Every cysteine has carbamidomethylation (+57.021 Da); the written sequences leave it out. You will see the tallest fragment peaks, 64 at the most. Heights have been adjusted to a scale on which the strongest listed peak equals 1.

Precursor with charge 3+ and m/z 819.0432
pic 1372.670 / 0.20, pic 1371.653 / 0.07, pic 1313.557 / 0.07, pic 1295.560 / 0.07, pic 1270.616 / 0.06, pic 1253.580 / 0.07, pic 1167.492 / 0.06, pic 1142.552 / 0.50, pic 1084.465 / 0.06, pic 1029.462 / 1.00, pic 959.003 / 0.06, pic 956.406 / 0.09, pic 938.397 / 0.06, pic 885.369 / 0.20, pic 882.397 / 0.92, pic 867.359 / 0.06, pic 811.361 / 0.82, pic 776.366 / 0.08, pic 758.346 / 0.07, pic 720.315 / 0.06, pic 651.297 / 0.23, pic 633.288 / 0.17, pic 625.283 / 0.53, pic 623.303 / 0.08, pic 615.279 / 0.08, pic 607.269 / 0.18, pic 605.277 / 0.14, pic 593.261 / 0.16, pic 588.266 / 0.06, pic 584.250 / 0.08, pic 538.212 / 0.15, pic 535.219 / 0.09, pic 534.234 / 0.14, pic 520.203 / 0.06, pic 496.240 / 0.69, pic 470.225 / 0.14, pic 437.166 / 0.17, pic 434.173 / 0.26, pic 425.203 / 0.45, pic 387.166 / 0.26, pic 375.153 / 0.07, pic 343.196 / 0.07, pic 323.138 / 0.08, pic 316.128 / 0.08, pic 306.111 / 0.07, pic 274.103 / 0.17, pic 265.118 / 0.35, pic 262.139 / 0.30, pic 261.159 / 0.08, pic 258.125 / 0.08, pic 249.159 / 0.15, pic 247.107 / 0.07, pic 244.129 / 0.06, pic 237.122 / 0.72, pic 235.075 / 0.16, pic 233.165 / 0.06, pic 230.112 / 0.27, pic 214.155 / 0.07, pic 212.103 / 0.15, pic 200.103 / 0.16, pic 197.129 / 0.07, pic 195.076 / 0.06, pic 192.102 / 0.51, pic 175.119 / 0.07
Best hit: YTGDTISM(ox)AQTQLFAWEAYDK
Est. probability: 0.99
Modifications: oxidation on M8; Molecular formula: C110H159N25O37S; Theoretical neutral mass: 2454.1049 Da; Cleavages seen: 16 of 20; From protein: Pre-mRNA-splicing factor SLU7 (Slu7, Q8BHJ9); Observed mass: 2454.108 Da
Peaks accounted for:
200.103 → internal-AQ
212.103 → internal-QT-H2O
230.112 → internal-QT
233.165 → internal-LF-CO
235.075 → internal-SM(ox)
237.122 → a2
244.129 → y2-H2O
247.107 → b2-H2O
258.125 → internal-AW
261.159 → internal-LF
262.139 → y2
265.118 → b2
274.103 → internal-TGD
306.111 → internal-SM(ox)A
316.128 → internal-WE
343.196 → internal-TQL
375.153 → internal-TGDT
387.166 → internal-AWE
425.203 → y3
434.173 → internal-SM(ox)AQ
437.166 → b4
496.240 → y4
520.203 → b5-H2O
534.234 → internal-FAWE
538.212 → b5
607.269 → y5-H2O
623.303 → a6
625.283 → y5
633.288 → b6-H2O
651.297 → b6
720.315 → b7-H2O
811.361 → y6
867.359 → b8-H2O
882.397 → y7
885.369 → b8
938.397 → b9-H2O
956.406 → b9
1029.462 → y8
1084.465 → b10
1142.552 → y9
1167.492 → b11-H2O
1253.580 → y10-NH3
1270.616 → y10
1295.560 → b12-H2O
1313.557 → b12
1371.653 → y11

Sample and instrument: The sample is from Mus musculus. The sample: strain: Pkd1 flox/flox; Pax8rtTA; TetOCre; material: primary kidney cell culture; extract: anti-Anks3 immunoprecipitate, 75 kDa gel band. The protease used was trypsin. The measurements were made on Q Exactive Plus.